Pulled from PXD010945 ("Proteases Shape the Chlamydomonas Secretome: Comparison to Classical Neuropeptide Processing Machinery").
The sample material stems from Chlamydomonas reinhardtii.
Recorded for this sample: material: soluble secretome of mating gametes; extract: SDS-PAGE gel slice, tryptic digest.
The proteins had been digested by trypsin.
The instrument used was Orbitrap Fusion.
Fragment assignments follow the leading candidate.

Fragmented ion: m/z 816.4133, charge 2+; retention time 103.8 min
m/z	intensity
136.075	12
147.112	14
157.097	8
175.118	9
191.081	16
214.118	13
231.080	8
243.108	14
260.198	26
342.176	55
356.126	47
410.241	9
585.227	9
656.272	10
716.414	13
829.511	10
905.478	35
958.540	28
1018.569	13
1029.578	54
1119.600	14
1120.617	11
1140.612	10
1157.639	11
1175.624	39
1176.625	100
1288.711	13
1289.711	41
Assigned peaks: 147.112 y1, 260.198 y2, 716.414 y6, 829.511 y7, 958.540 y8, 1029.578 y9, 1157.639 y10, 1140.612 y10-17, 356.126 b3-18, 585.227 b5-18, 656.272 b6-18
Best hit: EPM(+15.99)TQAEIEDLVLK
Confidence: high, 99%
Modified residues: oxidation on M3 | Formula: C70H118N16O26S | Calculated monoisotopic mass: 1630.8124 Da | Mass error: -0.2 ppm | Bonds covered: 7 of 13 | Protein match: Uridine 5'-monophosphate synthase (CHLRE_01g048950v5, A0A2K3E7W9) | Residues: 31-44 | Taxon: Chlamydomonas reinhardtii | Observed mass: 1630.812 Da | Order taken from the database: E1-T4, E9-V12